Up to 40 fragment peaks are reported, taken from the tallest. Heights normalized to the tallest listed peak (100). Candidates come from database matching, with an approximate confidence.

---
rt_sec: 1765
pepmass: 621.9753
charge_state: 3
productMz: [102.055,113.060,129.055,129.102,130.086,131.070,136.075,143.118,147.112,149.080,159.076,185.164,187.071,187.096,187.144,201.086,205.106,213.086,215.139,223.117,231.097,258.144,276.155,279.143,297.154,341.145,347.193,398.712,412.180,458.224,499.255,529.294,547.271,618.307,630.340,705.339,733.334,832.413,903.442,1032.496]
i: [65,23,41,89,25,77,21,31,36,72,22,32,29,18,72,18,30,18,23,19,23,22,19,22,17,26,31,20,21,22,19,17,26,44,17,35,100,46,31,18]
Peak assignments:
102.06 → immonium E
129.10 → y1-H2O
130.09 → y1-NH3
147.11 → y1
159.08 → internal-GE-CO
187.07 → internal-GE
187.14 → a2
201.09 → internal-EA
213.09 → internal-ET-H2O
215.14 → b2
231.10 → internal-ET
258.14 → y2-H2O
276.16 → y2
347.19 → y3
458.22 → y4-H2O
529.29 → b5
547.27 → y5
618.31 → y6
630.34 → b6
733.33 → y7
832.41 → y8
903.44 → y9
What it could be:
1. TLKGETTTEAVDAAT[+27.9949]AEK [0.90]
Chemical formula: C77H130N20O33
Theoretical neutral mass: 1862.9109 Da
From protein: Immunoglobulin G-binding protein G (spg, P06654)
Residues: 237-254
Precursor neutral mass: 1862.904 Da

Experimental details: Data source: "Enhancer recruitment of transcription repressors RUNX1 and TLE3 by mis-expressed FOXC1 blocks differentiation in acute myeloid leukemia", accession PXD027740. Source organism: Homo sapiens. Sample details: strain: Fujioka; material: cultured cells, crosslinked nuclear lysate; clinical group: acute myeloid leukemia; treatment: IgG isotype control pull-down; extract: RIME immunoprecipitate. Enzyme: trypsin. Fragmentation: HCD; instrument: Q Exactive.